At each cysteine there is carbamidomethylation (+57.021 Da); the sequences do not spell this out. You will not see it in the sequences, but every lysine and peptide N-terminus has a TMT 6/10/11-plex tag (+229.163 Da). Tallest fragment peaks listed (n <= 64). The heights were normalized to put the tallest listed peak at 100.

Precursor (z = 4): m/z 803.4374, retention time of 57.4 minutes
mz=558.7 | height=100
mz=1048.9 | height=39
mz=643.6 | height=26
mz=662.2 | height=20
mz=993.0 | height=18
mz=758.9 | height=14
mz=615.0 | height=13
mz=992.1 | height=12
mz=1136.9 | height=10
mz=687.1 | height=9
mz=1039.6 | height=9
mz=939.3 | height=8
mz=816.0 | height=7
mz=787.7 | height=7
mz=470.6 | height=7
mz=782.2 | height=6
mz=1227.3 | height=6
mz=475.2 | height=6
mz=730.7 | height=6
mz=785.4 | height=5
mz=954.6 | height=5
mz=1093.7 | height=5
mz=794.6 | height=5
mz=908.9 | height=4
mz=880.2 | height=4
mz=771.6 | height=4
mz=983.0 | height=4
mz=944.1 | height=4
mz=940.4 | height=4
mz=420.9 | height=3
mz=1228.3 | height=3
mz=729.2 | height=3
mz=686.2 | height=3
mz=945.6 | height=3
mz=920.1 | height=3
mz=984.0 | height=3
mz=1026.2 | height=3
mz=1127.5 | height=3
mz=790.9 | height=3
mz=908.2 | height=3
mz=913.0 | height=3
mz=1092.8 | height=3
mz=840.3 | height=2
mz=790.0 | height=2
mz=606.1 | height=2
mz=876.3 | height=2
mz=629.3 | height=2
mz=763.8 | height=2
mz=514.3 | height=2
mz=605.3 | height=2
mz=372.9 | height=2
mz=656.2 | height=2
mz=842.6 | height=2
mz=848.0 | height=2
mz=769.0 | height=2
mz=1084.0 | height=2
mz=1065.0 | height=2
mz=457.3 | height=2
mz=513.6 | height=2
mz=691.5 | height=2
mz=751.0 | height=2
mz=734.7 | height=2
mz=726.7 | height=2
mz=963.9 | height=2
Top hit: TGSPGGPGVSGGSPAGGAGGGSSGLPPSTKK, 0.99
Modifications: only the fixed ones; Precursor error: -1.4 ppm; Intensity explained: 67%; Backbone bonds with an ion: 13 of 30; Protein: Cytoplasmic dynein 1 light intermediate chain 1 (DYNC1LI1, Q9Y6G9); Residues: 456-486; Organism: Homo sapiens; Measured neutral mass: 3209.720 Da; Order taken from the database: T1-S3, P4-G5, P7-G8, S10-S13, A15-G20, P26-K31
Labelled peaks:
mz=558.7 | height=100 | ion=y6^2
mz=1048.9 | height=39 | ion=b25^2
mz=643.6 | height=26 | ion=y8^2
mz=662.2 | height=20 | ion=y18^3
mz=993.0 | height=18 | ion=y18^2
mz=758.9 | height=14 | ion=y11^2
mz=615.0 | height=13 | ion=y7^2
mz=992.1 | height=12 | ion=b24^2
mz=1136.9 | height=10 | ion=y22^2 or b27-18^2
mz=687.1 | height=9 | ion=y9^2
mz=1039.6 | height=9 | ion=b25-18^2
mz=939.3 | height=8 | ion=b9
mz=816.0 | height=7 | ion=unassigned
mz=787.7 | height=7 | ion=unassigned
mz=470.6 | height=7 | ion=unassigned
mz=782.2 | height=6 | ion=unassigned
mz=1227.3 | height=6 | ion=unassigned
mz=475.2 | height=6 | ion=b3
mz=730.7 | height=6 | ion=unassigned
mz=785.4 | height=5 | ion=unassigned
mz=954.6 | height=5 | ion=unassigned
mz=1093.7 | height=5 | ion=unassigned
mz=794.6 | height=5 | ion=unassigned
mz=908.9 | height=4 | ion=unassigned
mz=880.2 | height=4 | ion=unassigned
mz=771.6 | height=4 | ion=unassigned
mz=983.0 | height=4 | ion=unassigned
mz=944.1 | height=4 | ion=y17^2
mz=940.4 | height=4 | ion=b9 isotope
mz=420.9 | height=3 | ion=unassigned
mz=1228.3 | height=3 | ion=unassigned
mz=729.2 | height=3 | ion=unassigned
mz=686.2 | height=3 | ion=b6
mz=945.6 | height=3 | ion=unassigned
mz=920.1 | height=3 | ion=unassigned
mz=984.0 | height=3 | ion=unassigned
mz=1026.2 | height=3 | ion=unassigned
mz=1127.5 | height=3 | ion=unassigned
mz=790.9 | height=3 | ion=unassigned
mz=908.2 | height=3 | ion=unassigned
mz=913.0 | height=3 | ion=unassigned
mz=1092.8 | height=3 | ion=unassigned
mz=840.3 | height=2 | ion=b8
mz=790.0 | height=2 | ion=unassigned
mz=606.1 | height=2 | ion=unassigned
mz=876.3 | height=2 | ion=b21^2
mz=629.3 | height=2 | ion=b5
mz=763.8 | height=2 | ion=unassigned
mz=514.3 | height=2 | ion=unassigned
mz=605.3 | height=2 | ion=unassigned
mz=372.9 | height=2 | ion=unassigned
mz=656.2 | height=2 | ion=unassigned
mz=842.6 | height=2 | ion=unassigned
mz=848.0 | height=2 | ion=unassigned
mz=769.0 | height=2 | ion=unassigned
mz=1084.0 | height=2 | ion=unassigned
mz=1065.0 | height=2 | ion=unassigned
mz=457.3 | height=2 | ion=unassigned
mz=513.6 | height=2 | ion=unassigned
mz=691.5 | height=2 | ion=unassigned
mz=751.0 | height=2 | ion=unassigned
mz=734.7 | height=2 | ion=unassigned
mz=726.7 | height=2 | ion=unassigned
mz=963.9 | height=2 | ion=unassigned

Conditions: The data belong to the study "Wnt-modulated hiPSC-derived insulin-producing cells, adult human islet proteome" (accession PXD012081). The origin of the sample is Homo sapiens. Sample conditions: run type: fraction series; material: hiPSC-derived pancreatic endocrine cells and adult pancreatic islets (mixed in TMT pool); extract: basic pH reversed-phase peptide fraction. Proteins were subjected to digestion with trypsin. Spectra were recorded on Orbitrap Fusion using CID fragmentation. Low-resolution MS/MS; allow 0.5 m/z on fragment masses.